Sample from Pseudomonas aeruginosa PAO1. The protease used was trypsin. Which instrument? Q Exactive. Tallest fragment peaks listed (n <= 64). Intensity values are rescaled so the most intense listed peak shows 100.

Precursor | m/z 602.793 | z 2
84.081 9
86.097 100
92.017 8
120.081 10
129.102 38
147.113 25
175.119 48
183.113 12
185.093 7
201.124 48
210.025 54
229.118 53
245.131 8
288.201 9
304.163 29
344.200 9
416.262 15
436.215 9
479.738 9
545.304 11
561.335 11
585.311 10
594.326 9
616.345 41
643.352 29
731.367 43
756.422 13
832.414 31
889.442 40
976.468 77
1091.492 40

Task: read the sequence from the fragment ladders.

Neutral precursor mass: 1203.571 Da, from m/z 602.793 at charge 2+.

y ladder (C-terminus first), start = water + proton (19.018):
y1 175.119: +156.101 = R
y2 288.201: +113.082 = L/I
y3 416.262: +128.061 = Q
y4 545.304: +129.042 = E
y5 616.345: +71.041 = A
y6 731.367: +115.022 = D
y7 832.414: +101.047 = T
y8 889.442: +57.028 = G
y9 976.468: +87.026 = S
y10 1091.492: +115.024 = D
The last y ion falls 113.09 short of MH+, which corresponds to L/I

The peptide assignment is LDSGTDAEQLR, for which the calculated mass is 1203.573 Da. The ladders do not distinguish L from I.

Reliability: 0.99
Fragment ions: Imm-L/I (86.10), y1 (175.12), a2 (201.12), b2 (229.12), y2 (288.20), y3 (416.26), y8-H2O 2+ (436.22), y9-H2O 2+ (479.74), y4 (545.30), y5 (616.35), y6 (731.37), y7 (832.41), y8 (889.44), y9 (976.47), y10 (1091.49)